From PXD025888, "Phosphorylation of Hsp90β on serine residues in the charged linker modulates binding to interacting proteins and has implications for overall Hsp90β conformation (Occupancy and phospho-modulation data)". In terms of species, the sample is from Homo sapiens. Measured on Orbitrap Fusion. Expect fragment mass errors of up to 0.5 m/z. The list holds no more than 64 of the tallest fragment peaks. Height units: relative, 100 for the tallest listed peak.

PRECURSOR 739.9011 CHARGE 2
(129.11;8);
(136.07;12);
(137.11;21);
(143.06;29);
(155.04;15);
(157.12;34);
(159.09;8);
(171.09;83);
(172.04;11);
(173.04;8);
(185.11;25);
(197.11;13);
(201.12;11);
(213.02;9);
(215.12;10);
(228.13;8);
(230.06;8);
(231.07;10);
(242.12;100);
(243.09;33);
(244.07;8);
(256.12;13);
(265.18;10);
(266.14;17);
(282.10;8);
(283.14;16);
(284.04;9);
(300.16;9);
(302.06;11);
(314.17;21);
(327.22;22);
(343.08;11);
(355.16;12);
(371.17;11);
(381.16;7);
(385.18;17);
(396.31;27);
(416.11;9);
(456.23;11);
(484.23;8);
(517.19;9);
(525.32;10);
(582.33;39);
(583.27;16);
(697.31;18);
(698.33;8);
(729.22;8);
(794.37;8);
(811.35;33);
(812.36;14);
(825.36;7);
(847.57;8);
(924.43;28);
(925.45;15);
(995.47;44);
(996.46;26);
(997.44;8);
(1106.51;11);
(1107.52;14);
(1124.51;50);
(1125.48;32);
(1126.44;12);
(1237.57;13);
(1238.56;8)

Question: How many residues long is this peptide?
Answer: Residue count: 14.

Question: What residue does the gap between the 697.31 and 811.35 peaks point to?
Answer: Gap: 114.04 | Match: asparagine (N) | Residue mass: 114.04

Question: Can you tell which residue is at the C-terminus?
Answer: It is lysine (K).

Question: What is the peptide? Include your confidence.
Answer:
1. VAAIEALNDGELQK(+8.01)	near certain, 99%

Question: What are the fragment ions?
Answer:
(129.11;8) n/a;
(136.07;12) n/a;
(137.11;21) y1-H2O+;
(143.06;29) a2+;
(155.04;15) y1+;
(157.12;34) n/a;
(159.09;8) n/a;
(171.09;83) b2+;
(172.04;11) n/a;
(173.04;8) n/a;
(185.11;25) n/a;
(197.11;13) n/a;
(201.12;11) n/a;
(213.02;9) n/a;
(215.12;10) n/a;
(228.13;8) n/a;
(230.06;8) n/a;
(231.07;10) n/a;
(242.12;100) b3+;
(243.09;33) n/a;
(244.07;8) n/a;
(256.12;13) n/a;
(265.18;10) y2-H2O+;
(266.14;17) y2-NH3+;
(282.10;8) n/a;
(283.14;16) y2+;
(284.04;9) n/a;
(300.16;9) n/a;
(302.06;11) n/a;
(314.17;21) n/a;
(327.22;22) a4+;
(343.08;11) n/a;
(355.16;12) b4+;
(371.17;11) n/a;
(381.16;7) n/a;
(385.18;17) n/a;
(396.31;27) y3+;
(416.11;9) n/a;
(456.23;11) a5+;
(484.23;8) b5+;
(517.19;9) n/a;
(525.32;10) y4+;
(582.33;39) y5+;
(583.27;16) y5+ M+1;
(697.31;18) y6+;
(698.33;8) y6+ M+1;
(729.22;8) n/a;
(794.37;8) y7-NH3+;
(811.35;33) y7+;
(812.36;14) y7+ M+1;
(825.36;7) n/a;
(847.57;8) n/a;
(924.43;28) y8+;
(925.45;15) y8+ M+1;
(995.47;44) y9+;
(996.46;26) y9+ M+1;
(997.44;8) n/a;
(1106.51;11) y10-H2O+;
(1107.52;14) y10-NH3+;
(1124.51;50) y10+;
(1125.48;32) y10+ M+1;
(1126.44;12) n/a;
(1237.57;13) y11+;
(1238.56;8) y11+ M+1

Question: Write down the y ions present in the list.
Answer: y1, y2, y3, y4, y5, y6, y7, y8, y9, y10 and y11.

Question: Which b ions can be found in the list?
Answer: b2, b3, b4 and b5.